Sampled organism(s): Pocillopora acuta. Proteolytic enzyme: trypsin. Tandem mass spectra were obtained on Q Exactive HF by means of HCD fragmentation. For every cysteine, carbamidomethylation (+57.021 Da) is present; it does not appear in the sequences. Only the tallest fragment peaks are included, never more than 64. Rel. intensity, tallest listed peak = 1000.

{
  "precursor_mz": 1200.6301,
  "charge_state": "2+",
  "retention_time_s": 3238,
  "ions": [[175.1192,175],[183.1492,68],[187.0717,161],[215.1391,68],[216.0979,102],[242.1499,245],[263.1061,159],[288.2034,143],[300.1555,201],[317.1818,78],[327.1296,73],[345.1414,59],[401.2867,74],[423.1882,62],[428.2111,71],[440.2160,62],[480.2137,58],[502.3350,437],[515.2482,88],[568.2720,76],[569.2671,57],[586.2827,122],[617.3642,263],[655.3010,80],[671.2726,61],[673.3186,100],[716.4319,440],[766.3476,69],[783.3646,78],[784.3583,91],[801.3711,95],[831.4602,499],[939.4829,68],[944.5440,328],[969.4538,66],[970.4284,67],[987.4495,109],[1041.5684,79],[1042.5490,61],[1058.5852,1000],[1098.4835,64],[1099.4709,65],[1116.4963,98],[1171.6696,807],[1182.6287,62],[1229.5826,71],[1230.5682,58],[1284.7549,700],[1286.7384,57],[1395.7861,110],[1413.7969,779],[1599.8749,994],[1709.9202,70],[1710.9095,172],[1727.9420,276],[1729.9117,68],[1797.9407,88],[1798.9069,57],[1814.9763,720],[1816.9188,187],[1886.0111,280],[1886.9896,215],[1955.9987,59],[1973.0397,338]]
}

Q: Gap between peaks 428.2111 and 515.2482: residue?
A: The residue matching the gap of 87.0371 is serine (S), residue mass 87.0320.

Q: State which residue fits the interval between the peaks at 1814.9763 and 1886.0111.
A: Taking the difference yields 71.0348, in agreement with alanine (A), residue mass 71.0371.

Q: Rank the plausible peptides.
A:
* GELQSASQWELLNLDVDTILR - 0.90

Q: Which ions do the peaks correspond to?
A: 1058.5852 -> y9; 1599.8749 -> y13; 1171.6696 -> y10; 1413.7969 -> y12; 1814.9763 -> y15; 1284.7549 -> y11; 831.4602 -> y7; 716.4319 -> y6; 502.3350 -> y4; 1973.0397 -> y17; 944.5440 -> y8; 1886.0111 -> y16; 1727.9420 -> y14; 617.3642 -> y5; 242.1499 -> LQ internal; 300.1555 -> b3; 175.1192 -> y1; 1710.9095 -> y14-NH3; 187.0717 -> b2; 288.2034 -> y2; 586.2827 -> b6; 1395.7861 -> y12-H2O; 987.4495 -> b9; 216.0979 -> QS internal; 673.3186 -> b7; 1116.4963 -> b10; 801.3711 -> b8; 1797.9407 -> y15-NH3; 515.2482 -> b5; 655.3010 -> b7-H2O; 1041.5684 -> y9-NH3; 783.3646 -> b8-H2O; 568.2720 -> b6-H2O; 401.2867 -> y3; 428.2111 -> b4; 1229.5826 -> b11; 1709.9202 -> y14-H2O; 215.1391 -> TI internal; 970.4284 -> b9-NH3; 1099.4709 -> b10-NH3; 1098.4835 -> b10-H2O; 1955.9987 -> y17-NH3

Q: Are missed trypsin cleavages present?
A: Count: 0.

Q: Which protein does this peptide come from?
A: Uncharacterized protein (pdam_00012808, A0A3M6T7X9, Pocillopora damicornis), residues 457 to 477; it is shared, with other genes numbering 2.

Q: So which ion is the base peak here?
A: The peak at m/z 1058.5852 belongs to y9, i.e. the last 9 residues (NLDVDTILR), charge 1+.